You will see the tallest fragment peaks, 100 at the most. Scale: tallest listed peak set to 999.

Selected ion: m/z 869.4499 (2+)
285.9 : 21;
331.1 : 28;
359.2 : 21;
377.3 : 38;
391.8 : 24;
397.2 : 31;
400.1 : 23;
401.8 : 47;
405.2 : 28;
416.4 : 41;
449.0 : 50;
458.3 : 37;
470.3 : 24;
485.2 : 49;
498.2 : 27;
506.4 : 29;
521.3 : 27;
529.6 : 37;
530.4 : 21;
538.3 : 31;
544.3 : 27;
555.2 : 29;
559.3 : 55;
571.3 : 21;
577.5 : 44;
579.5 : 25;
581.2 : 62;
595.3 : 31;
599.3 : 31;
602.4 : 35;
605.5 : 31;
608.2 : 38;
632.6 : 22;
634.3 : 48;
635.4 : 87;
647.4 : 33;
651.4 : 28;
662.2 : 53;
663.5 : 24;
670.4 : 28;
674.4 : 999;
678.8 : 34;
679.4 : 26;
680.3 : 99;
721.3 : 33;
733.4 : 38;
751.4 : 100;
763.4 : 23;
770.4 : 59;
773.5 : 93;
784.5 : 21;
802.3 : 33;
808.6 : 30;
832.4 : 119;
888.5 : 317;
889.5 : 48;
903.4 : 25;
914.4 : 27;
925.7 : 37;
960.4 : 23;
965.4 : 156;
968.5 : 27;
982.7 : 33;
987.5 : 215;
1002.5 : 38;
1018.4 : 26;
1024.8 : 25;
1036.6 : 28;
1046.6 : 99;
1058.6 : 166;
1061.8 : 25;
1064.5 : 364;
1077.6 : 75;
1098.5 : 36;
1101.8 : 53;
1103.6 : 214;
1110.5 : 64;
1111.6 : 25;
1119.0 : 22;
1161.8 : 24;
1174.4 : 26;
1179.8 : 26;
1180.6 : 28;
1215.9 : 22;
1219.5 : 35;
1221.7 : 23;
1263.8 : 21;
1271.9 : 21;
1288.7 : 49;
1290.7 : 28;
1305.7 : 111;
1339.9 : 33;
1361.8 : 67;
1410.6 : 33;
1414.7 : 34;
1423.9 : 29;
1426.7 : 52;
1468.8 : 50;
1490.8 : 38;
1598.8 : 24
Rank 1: VAVYSC[+57.0215]AVDVPSLETK
Probability correct: 0.99
Modified residues: carbamidomethylation on C6 | Molecular formula: C76H124N18O26S | Precursor mass error: +11.4 ppm | Backbone bonds with an ion: 9 of 15 | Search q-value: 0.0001
Fragment annotation:
ion	m/z
y3-H2O+	359.2
y3+	377.3
a4+	405.2
y5-H2O+	559.3
y6+	674.4
b6+	680.3
b7-H2O+	733.4
b7+	751.4
y7+	773.5
b8-H2O+	832.4
y8+	888.5
y8+ 13C	889.5
b9+	965.4
y9+	987.5
a10+	1036.6
b10-H2O+	1046.6
y10+	1058.6
b10+	1064.5
y12-NH3+	1288.7
y12+	1305.7
b13+	1361.8
y13+	1468.8
b14+	1490.8

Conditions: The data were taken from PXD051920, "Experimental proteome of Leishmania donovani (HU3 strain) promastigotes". Organism of origin: Leishmania donovani. The sample: strain: HU3; material: promastigote cells; time: mid-logarithmic growth phase; medium: RPMI with 10% fetal bovine serum and hemin. Digestion was done with trypsin. Data acquired on LTQ Orbitrap Velos. Low-resolution MS/MS; allow 0.5 m/z on fragment masses.